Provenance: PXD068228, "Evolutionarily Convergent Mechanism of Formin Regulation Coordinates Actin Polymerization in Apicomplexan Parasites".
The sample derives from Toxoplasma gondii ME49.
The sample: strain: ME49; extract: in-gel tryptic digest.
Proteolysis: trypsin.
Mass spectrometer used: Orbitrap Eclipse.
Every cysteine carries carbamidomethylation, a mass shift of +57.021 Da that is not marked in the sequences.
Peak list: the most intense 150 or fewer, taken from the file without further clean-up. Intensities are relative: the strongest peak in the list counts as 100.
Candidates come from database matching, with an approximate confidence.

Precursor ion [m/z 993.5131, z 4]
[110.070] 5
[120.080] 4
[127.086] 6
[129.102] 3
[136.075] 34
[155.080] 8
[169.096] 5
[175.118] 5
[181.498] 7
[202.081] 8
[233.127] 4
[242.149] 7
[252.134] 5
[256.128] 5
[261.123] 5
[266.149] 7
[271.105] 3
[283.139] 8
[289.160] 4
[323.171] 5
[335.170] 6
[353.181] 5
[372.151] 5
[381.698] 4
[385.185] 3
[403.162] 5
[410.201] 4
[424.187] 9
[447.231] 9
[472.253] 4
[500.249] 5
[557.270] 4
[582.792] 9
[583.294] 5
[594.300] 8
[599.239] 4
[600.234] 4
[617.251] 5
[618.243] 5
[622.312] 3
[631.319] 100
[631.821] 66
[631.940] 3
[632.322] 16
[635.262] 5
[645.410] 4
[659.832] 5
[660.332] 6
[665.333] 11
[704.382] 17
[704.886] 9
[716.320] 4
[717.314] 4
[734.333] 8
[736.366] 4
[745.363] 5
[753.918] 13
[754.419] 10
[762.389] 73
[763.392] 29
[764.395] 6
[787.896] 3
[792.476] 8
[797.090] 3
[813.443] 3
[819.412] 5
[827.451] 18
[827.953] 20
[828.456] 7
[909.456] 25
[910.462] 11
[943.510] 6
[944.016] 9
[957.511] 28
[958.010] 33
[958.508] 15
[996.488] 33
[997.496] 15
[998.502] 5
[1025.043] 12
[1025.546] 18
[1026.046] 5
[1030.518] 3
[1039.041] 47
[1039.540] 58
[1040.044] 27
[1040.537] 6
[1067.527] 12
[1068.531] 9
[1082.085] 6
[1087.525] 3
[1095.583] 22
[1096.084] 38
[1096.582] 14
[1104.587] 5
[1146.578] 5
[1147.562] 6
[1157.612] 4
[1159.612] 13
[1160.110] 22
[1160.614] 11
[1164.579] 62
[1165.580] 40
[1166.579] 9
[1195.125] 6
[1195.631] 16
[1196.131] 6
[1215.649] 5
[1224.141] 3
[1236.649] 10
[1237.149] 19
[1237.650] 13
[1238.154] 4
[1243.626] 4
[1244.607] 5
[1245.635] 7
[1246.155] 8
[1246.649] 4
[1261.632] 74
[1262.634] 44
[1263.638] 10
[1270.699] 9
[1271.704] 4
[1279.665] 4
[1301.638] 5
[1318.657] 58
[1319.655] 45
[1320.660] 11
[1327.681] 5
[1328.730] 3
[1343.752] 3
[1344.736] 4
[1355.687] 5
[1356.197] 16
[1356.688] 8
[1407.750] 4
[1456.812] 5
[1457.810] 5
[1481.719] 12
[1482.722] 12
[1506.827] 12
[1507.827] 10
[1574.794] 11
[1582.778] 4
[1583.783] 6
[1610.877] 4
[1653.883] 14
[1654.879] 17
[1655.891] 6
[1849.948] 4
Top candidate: NSSTSSAVKPVVLHVFPYYLQATYGPPASFPAFSANR (very high, 99%)
Formula: C185H272N46O52
Calculated mass: 3970.0054 Da
Precursor error: +4.5 ppm
Intensity explained: 88%
Bond coverage: 26 of 36
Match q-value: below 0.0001
Taxon: Toxoplasma gondii
Order not fixed by the main ion series: N1-S2, S3-A7, K9-V12, P17-Y18, S34-A35
Peak annotations: 110.070 H immonium, 120.080 F immonium, 127.086 int GP-CO, 136.075 Y immonium, 155.080 int GP, 169.096 int PA, 175.118 y(1), 202.081 b(2), 242.149 int LQ, 252.134 int GPP, 256.128 int PAS, 261.123 a(3), 266.149 int PPA, 271.105 b(3)-H2O, 289.160 y(2), 323.171 int GPPA, 353.181 int PPAS, 372.151 b(4)-H2O, 381.698 y(7)++, 424.187 int PYY, 447.231 y(4), 500.249 int PPASF, 582.792 y(11)++, 583.294 y(11)++ M+1, 594.300 y(5), 617.251 b(7)-H2O, 618.243 b(7)-NH3, 622.312 y(12)-H2O++, 631.319 y(12)++, 631.821 y(12)++ M+1, 632.322 y(12)++ M+2, 635.262 b(7), 645.410 int PVVLHV, 659.832 y(13)++, 660.332 y(13)++ M+1, 665.333 y(6), 704.382 b(14)++, 704.886 b(14)++ M+1, 716.320 b(8)-H2O, 734.333 b(8), 736.366 int PYYLQA, 745.363 y(7)-NH3, 753.918 b(15)++, 754.419 b(15)++ M+1, 762.389 y(7), 763.392 y(7) M+1, 764.395 y(7) M+2, 797.090 b(22)+++, 827.451 b(16)++, 827.953 b(16)++ M+1, 828.456 b(16)++ M+2, 909.456 y(8), 910.462 y(8) M+1, 957.511 b(18)++, 958.010 b(18)++ M+1, 958.508 b(18)++ M+2, 996.488 y(9), 997.496 y(9) M+1, 998.502 y(9) M+2, 1030.518 b(19)-NH3++, 1039.041 b(19)++, 1039.540 b(19)++ M+1, 1040.044 b(19)++ M+2, 1040.537 b(19)++ M+3, 1067.527 y(10), 1068.531 y(10) M+1, 1095.583 b(20)++, 1096.084 b(20)++ M+1, 1096.582 b(20)++ M+2, 1146.578 y(11)-H2O, 1147.562 y(11)-NH3, 1157.612 b(12), 1159.612 b(21)++, 1160.110 b(21)++ M+1, 1160.614 b(21)++ M+2, 1164.579 y(11), 1165.580 y(11) M+1, 1166.579 y(11) M+2, 1195.125 b(22)++, 1195.631 b(22)++ M+1, 1196.131 b(22)++ M+2, 1236.649 b(23)-H2O++, 1237.149 b(23)-NH3++, 1237.650 b(23)-NH3++ M+1, 1238.154 b(23)-NH3++ M+2, 1243.626 y(12)-H2O, 1244.607 y(12)-NH3, 1261.632 y(12), 1262.634 y(12) M+1, 1263.638 y(12) M+2, 1270.699 b(13), 1271.704 b(13) M+1, 1301.638 y(13)-NH3, 1318.657 y(13), 1319.655 y(13) M+1, 1320.660 y(13) M+2, 1355.687 b(25)++, 1356.197 b(25)++ M+1, 1356.688 b(25)++ M+2, 1407.750 b(14), 1481.719 y(14), 1482.722 y(14) M+1, 1506.827 b(15), 1507.827 b(15) M+1, 1582.778 y(15), 1583.783 y(15) M+1, 1653.883 b(16), 1654.879 b(16) M+1, 1655.891 b(16) M+2